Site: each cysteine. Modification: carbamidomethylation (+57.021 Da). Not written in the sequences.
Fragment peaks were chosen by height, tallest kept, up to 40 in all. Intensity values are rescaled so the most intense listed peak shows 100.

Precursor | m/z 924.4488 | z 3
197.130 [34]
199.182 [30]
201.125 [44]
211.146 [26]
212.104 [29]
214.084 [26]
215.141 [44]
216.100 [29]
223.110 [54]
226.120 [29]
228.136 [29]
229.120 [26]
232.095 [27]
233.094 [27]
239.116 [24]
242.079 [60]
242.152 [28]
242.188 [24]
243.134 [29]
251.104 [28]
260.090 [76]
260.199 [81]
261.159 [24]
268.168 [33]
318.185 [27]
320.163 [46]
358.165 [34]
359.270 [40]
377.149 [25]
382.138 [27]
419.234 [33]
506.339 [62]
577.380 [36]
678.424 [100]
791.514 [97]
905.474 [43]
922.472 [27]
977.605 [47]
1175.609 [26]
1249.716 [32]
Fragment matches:
232.095 a3
242.079 b3-H2O
242.188 y2-H2O
260.090 b3
260.199 y2
318.185 internal-AFV
320.163 internal-TAF
359.270 y3
419.234 internal-TAFV
506.339 y4
577.380 y5
678.424 y6
791.514 y7
977.605 y8
1249.716 y11
Assignment: DGSYSAFGDHDGKGQGNTWLTAFVLK [50%]; else DGSYSAFGDHNGQGQGNTWLTAFVLK selected as M+1 [40%]
The evidence is split between these peptides.

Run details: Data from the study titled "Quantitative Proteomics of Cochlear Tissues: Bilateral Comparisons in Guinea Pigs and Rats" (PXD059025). The study's record names Rattus norvegicus and Cavia porcellus. Conditions of this sample: run type: fraction series; material: cochlea (whole tissue); health: healthy; extract: SDS-PAGE in-gel trypsin digest; fraction: gel slice 2. Peptides were produced with trypsin as the protease. The peptide ions were fragmented by HCD; the mass spectrometer was Q Exactive.